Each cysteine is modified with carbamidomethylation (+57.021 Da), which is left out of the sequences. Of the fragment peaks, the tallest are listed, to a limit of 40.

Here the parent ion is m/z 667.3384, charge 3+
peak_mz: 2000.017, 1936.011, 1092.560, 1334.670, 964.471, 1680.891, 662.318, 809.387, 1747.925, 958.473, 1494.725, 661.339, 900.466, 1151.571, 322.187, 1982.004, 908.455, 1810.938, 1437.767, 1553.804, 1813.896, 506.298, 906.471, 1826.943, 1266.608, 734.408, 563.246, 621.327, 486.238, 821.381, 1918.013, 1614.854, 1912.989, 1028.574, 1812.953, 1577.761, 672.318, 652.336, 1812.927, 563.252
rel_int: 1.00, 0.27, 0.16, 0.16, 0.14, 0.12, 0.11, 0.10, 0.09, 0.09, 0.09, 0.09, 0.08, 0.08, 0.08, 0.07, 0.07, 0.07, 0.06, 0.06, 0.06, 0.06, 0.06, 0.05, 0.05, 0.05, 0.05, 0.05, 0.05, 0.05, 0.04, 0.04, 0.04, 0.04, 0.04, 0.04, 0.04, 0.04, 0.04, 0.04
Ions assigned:
* 506.298 = y4
* 563.252 = b5
* 621.327 = y5
* 661.339 = precursor-H2O+++
* 662.318 = b6
* 734.408 = y6
* 809.387 = b7
* 821.381 = b14++
* 900.466 = y8-CH4SO
* 906.471 = y15++
* 908.455 = b8
* 964.471 = y8
* 1092.560 = y9
* 1151.571 = b10
* 1266.608 = b11
* 1437.767 = y12
* 1494.725 = b13
* 1577.761 = b14-CH4SO
* 1680.891 = y14
* 1747.925 = y15-CH4SO
* 1912.989 = y16
* 2000.017 = precursor
Call: STMKDVFVKDDIDM[Oxidation]LVK (prob. 0.99)
Formula: C87H146N20O29S2; Cleavages seen: 13 of 16; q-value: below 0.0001; Order not shown by the fragments: K4-D5, L15-K17

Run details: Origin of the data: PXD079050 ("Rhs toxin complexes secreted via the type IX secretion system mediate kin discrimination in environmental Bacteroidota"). Derived from Chryseobacterium nematophagum. The sample: material: culture supernatant (secreted proteins); time: overnight culture; extract: TCA precipitation. Digestion: trypsin. Note that the instrument was timsTOF HT.